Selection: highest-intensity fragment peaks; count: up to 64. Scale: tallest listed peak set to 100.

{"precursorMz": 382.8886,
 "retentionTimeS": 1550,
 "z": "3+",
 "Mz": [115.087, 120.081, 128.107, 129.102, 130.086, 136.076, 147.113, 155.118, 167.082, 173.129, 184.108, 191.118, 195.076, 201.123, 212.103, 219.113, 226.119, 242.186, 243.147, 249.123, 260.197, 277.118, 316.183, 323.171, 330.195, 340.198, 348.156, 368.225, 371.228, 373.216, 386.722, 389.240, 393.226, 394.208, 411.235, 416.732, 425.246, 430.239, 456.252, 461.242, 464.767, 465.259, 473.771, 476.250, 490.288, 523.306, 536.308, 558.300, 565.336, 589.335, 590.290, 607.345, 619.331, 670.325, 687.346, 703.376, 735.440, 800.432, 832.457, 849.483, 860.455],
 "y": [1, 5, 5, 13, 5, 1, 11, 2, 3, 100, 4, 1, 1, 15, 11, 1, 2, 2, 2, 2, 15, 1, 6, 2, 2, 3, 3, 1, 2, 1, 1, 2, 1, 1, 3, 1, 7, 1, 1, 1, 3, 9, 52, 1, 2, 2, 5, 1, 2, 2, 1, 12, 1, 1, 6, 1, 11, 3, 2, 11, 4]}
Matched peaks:
  147.113 y1
  260.197 y2
  389.240 y3
  536.308 y4
  607.345 y5
  735.440 y6
  368.225 y6^2
  849.483 y7
  425.246 y7^2
  473.771 y8^2
  316.183 y8^3
  523.306 y9^2
  201.123 b2
  129.102 y1-H2O
  130.086 y1-NH3
  242.186 y2-H2O
  371.228 y3-H2O
  589.335 y5-H2O
  832.457 y7-NH3
  416.732 y7-NH3^2
  464.767 y8-H2O^2
  465.259 y8-NH3^2
  394.208 b4-H2O
  173.129 a2
  184.108 int. PN-CO
  191.118 int. AF-CO
  212.103 int. PN
  219.113 int. AF
  243.147 int. NK
  249.123 int. FE-CO
  277.118 int. FE
  340.198 int. PNK
  348.156 int. AFE
  411.235 int. PNKA
  461.242 int. AFEL
  476.250 int. KAFE
  558.300 int. PNKAF
  687.346 int. PNKAFE
  120.081 immonium F
Rank 1: TVPNKAFELK
Match probability: 0.99
Competing matches: none close
PTMs: none | Calculated monoisotopic mass: 1145.6445 Da | Share of listed intensity explained: 89% | Bond coverage: 9 of 9 | Precursor neutral mass: 1145.644 Da | Order taken from the database: none

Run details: Sample details: run type: standard. MS/MS fragmentation: HCD. These are synthetic peptides, not a digest.